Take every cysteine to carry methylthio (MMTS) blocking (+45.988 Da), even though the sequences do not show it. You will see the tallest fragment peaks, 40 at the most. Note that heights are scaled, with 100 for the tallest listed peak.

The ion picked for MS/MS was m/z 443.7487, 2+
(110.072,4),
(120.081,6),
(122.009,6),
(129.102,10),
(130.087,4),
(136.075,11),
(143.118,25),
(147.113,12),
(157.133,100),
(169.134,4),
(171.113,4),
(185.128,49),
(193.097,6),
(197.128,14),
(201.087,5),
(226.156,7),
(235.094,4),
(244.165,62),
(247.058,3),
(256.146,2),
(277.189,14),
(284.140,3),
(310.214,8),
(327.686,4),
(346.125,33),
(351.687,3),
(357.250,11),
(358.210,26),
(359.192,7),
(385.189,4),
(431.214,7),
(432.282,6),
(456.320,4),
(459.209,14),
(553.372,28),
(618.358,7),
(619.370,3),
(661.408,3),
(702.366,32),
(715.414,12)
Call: ALCPVIPK
Assignment confidence: very strong
PTMs: only the fixed ones | Formula: C40H71N9O9S2 | Calculated mass: 885.4816 Da | Backbone bonds with an ion: 6 of 7
Explained peaks: a2 (157.133) | y2 (244.165) | b2 (185.128) | internal-CPV (346.125) | y6 (702.366) | y5 (553.372) | internal-LCPV (459.209) | internal-PV (197.128) | y5++ (277.189) | y1 (147.113) | y3 (357.250) | y1-H2O (129.102) | internal-PVI (310.214) | y2-H2O (226.156) | y1-NH3 (130.087) | internal-PV-CO (169.134) | y4 (456.320) | internal-CP (247.058) | y6++ (351.687)

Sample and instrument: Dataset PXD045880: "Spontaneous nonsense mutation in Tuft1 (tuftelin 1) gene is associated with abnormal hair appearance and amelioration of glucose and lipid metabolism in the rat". The sample under study is from Rattus norvegicus. Experimental condition: strain: BXH6 recombinant inbred; material: liver; genotype: wild type. The protease used was trypsin. Spectra were acquired by HCD fragmentation; the instrument was Orbitrap Exploris 480.